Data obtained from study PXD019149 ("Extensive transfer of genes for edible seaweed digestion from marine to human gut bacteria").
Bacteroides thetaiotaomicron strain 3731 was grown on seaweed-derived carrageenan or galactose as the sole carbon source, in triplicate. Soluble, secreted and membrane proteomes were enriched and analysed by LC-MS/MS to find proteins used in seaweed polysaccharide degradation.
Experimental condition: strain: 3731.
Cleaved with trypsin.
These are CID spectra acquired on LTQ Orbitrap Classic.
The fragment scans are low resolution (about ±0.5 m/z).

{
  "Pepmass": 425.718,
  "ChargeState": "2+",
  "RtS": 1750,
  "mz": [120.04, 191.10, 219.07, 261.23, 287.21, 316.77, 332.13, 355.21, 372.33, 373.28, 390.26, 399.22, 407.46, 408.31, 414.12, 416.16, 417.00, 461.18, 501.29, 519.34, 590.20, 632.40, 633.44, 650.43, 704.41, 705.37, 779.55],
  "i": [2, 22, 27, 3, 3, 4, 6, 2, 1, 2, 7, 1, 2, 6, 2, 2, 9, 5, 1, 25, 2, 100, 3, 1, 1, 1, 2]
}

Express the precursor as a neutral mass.
849.421 Da [(m/z − 1.00728) × 2].

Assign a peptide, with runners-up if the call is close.
* AFLEENK (very high)

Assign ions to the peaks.
120.04 → F immonium
191.10 → a2
219.07 → b2
261.23 → y2
316.77 → y5++
332.13 → b3
390.26 → y3
417.00 → p-H2O++
461.18 → b4
501.29 → y4-H2O
519.34 → y4
590.20 → b5
632.40 → y5
633.44 → y5 iso1
704.41 → b6

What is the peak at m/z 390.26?
Assignment for m/z 390.26: y3, i.e. the last 3 residues (ENK), charge 1+.